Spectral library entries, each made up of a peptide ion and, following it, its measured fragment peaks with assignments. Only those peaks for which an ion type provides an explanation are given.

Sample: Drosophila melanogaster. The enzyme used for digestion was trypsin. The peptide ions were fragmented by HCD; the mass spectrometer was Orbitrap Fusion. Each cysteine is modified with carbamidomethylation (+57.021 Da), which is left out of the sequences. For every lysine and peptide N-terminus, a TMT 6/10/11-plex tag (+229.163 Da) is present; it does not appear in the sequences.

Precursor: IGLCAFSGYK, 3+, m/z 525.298
120.081 = 999 = imm(F)
133.043 = 240 = imm(C(cam))
136.076 = 291 = imm(Y)
207.113 = 33 = int FS-CO
230.170 = 229 = whole tag
235.107 = 44 = int FS
315.259 = 51 = a1
343.254 = 111 = b1
376.275 = 408 = y1
400.275 = 282 = b2
485.366 = 85 = a3
513.359 = 363 = b3
539.338 = 148 = y2
596.360 = 322 = y3
645.396 = 138 = a4
673.390 = 470 = b4
683.392 = 412 = y4
716.431 = 163 = a5
744.427 = 293 = b5
830.462 = 47 = y5
Reliability: secure

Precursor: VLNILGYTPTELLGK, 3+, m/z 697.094
136.076 = 824 = imm(Y)
171.113 = 189 = int LG
230.170 = 543 = whole tag
310.139 = 175 = int PTE-H2O
328.150 = 221 = int PTE
376.276 = 404 = y1
433.298 = 999 = y2
546.382 = 574 = y3
556.366 = 570 = b3
659.463 = 207 = y4
669.451 = 481 = b4
782.534 = 367 = b5
839.557 = 586 = b6
872.510 = 206 = y14-NH3(2+)
986.611 = 240 = y7
Reliability: secure

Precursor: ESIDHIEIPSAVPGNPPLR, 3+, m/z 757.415
110.071 = 873 = imm(H)
155.082 = 23 = int PG
157.097 = 29 = int PS-CO
158.092 = 13 = y1-NH3
167.081 = 55 = int PS-H2O
175.119 = 95 = y1
185.092 = 36 = int PS
197.128 = 21 = int VP
215.139 = 14 = int IE-CO
223.156 = 13 = int HI-CO
225.098 = 14 = int DH-CO
230.170 = 99 = whole tag
238.118 = 78 = int PSA-H2O
243.134 = 22 = int IE
251.149 = 20 = int HI
253.093 = 12 = int DH
256.129 = 127 = int PSA
269.124 = 50 = int PGN
355.198 = 43 = int PSAV
359.213 = 37 = b1
362.182 = 15 = int HIE-H2O
366.177 = 20 = int IDH
368.230 = 45 = y3-NH3
380.193 = 19 = int HIE
385.255 = 13 = y3
397.206 = 18 = b5-H2O(2+)
406.211 = 729 = b5(2+)
446.246 = 40 = b2
462.753 = 98 = b6(2+)
465.282 = 146 = y4-NH3
482.308 = 143 = y4
527.274 = 263 = b7(2+)
531.334 = 23 = a3
559.328 = 69 = b3
576.316 = 13 = int PGNPPL
579.325 = 32 = y5-NH3
583.815 = 13 = b8(2+)
653.374 = 22 = y6
674.355 = 999 = b4
733.400 = 40 = y7-NH3
750.425 = 347 = y7
783.420 = 47 = a5
793.408 = 34 = b5-H2O
811.415 = 305 = b5
849.495 = 40 = y8
920.531 = 39 = y9
924.500 = 51 = b6
1007.563 = 78 = y10
1053.541 = 66 = b7
1086.601 = 30 = y11-H2O
1087.597 = 35 = y11-NH3
1104.615 = 494 = y11
1217.697 = 34 = y12
1346.741 = 43 = y13
1347.742 = 44 = y13 iso1
Reliability: secure

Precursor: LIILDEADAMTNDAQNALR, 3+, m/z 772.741
157.133 = 71 = int AL-CO
158.092 = 91 = y1-NH3
175.119 = 352 = y1
185.128 = 76 = int AL
187.071 = 120 = int AD
200.103 = 61 = int AQ
201.087 = 71 = int EA
201.123 = 70 = int LD-CO
217.082 = 89 = int DE-CO
229.118 = 199 = int LD
230.170 = 580 = whole tag
233.095 = 54 = int MT
245.076 = 360 = int DE
258.108 = 77 = int ADA
271.176 = 71 = y2-NH3
288.203 = 135 = y2
298.103 = 94 = int DEA-H2O
314.146 = 54 = int AQN
315.259 = 144 = a1
316.113 = 81 = int DEA
331.124 = 89 = int TND
342.203 = 59 = int ILD
343.254 = 452 = b1
359.240 = 115 = y3
431.140 = 92 = int DEAD
456.338 = 649 = b2
473.283 = 107 = y4
541.428 = 57 = a3
569.422 = 999 = b3
601.341 = 114 = y5
672.375 = 438 = y6
682.506 = 505 = b4
787.405 = 135 = y7
797.533 = 851 = b5
901.447 = 306 = y8
926.575 = 351 = b6
985.468 = 71 = y9-NH3
1002.495 = 394 = y9
1112.643 = 301 = b8
1133.534 = 153 = y10
1183.680 = 54 = b9
1184.688 = 57 = b9 iso1
1204.576 = 68 = y11
1319.604 = 63 = y12
Reliability: secure

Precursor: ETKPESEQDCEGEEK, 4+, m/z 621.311
133.043 = 270 = imm(C(cam))
159.076 = 117 = int EG-CO
169.060 = 45 = int EG-H2O
187.071 = 138 = int EG
199.071 = 107 = int ES-H2O
217.081 = 35 = int ES
227.102 = 40 = int PE
230.169 = 359 = whole tag
244.092 = 61 = int QD
244.157 = 76 = y2-H2O(2+)
262.085 = 41 = int CE-CO
276.064 = 36 = int DC
290.080 = 67 = int CE
331.217 = 23 = a1
347.101 = 23 = int CEG
359.212 = 75 = b1
376.275 = 646 = y1
409.262 = 620 = b3(2+)
457.788 = 23 = b4(2+)
460.259 = 28 = b2
487.307 = 156 = y2-H2O
505.318 = 727 = y2
522.310 = 653 = b5(2+)
556.821 = 160 = b6-H2O(2+)
565.826 = 368 = b6(2+)
616.350 = 524 = y3-H2O
630.347 = 760 = b7(2+)
634.360 = 175 = y3
673.371 = 98 = y4-H2O
685.370 = 38 = b8-H2O(2+)
686.261 = 32 = int PESEQD
691.381 = 670 = y4
694.376 = 310 = b8(2+)
742.885 = 106 = b9-H2O(2+)
743.378 = 106 = b9-NH3(2+)
751.890 = 999 = b9(2+)
789.523 = 26 = a3
802.413 = 98 = y5-H2O
817.518 = 56 = b3
820.424 = 150 = y5
831.905 = 129 = b10(2+)
896.427 = 51 = b11(2+)
924.937 = 45 = b12(2+)
980.453 = 32 = y6
1259.686 = 31 = b7
Reliability: secure